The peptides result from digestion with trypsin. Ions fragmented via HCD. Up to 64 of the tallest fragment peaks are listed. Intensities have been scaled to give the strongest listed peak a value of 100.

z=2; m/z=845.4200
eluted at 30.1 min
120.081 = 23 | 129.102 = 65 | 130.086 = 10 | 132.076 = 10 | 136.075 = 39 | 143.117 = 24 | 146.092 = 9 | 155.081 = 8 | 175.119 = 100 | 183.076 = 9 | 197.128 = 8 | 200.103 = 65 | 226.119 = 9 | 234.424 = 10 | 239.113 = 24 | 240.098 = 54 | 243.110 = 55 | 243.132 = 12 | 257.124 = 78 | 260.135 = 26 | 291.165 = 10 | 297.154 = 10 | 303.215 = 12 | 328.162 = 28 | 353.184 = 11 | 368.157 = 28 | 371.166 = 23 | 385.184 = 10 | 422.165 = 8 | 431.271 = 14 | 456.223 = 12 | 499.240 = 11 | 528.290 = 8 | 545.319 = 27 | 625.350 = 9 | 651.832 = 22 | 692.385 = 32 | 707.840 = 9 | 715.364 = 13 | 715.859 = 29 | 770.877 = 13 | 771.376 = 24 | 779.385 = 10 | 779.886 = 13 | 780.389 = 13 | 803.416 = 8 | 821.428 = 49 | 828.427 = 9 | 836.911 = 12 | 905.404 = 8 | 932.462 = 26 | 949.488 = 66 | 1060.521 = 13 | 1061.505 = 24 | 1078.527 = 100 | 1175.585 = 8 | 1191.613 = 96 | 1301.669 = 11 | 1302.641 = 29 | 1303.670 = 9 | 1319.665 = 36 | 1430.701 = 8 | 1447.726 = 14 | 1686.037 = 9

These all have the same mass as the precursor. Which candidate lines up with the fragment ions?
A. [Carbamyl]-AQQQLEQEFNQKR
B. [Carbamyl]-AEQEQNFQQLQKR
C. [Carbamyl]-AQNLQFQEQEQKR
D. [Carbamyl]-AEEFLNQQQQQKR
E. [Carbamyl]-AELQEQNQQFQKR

A fits best.

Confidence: confident
Annotated peaks:
ion	m/z
immonium F	120.08
y1	175.12
b2	243.11
internal QQ	257.12
y2	303.22
b3	371.17
internal QQQ	385.18
y3	431.27
y4-NH3	528.29
y4	545.32
y10-NH3²⁺	651.83
y5	692.39
y11-H2O²⁺	715.36
y11-NH3²⁺	715.86
y12-H2O²⁺	779.39
y12-NH3²⁺	779.89
y12-NH3²⁺ 13C	780.39
y6-H2O	803.42
y6	821.43
precursor-NH3²⁺	836.91
y7-NH3	932.46
y7	949.49
y8-H2O	1060.52
y8-NH3	1061.51
y8	1078.53
y9	1191.61
y10-H2O	1301.67
y10-NH3	1302.64
y10	1319.67
y11-NH3	1430.70
y11	1447.73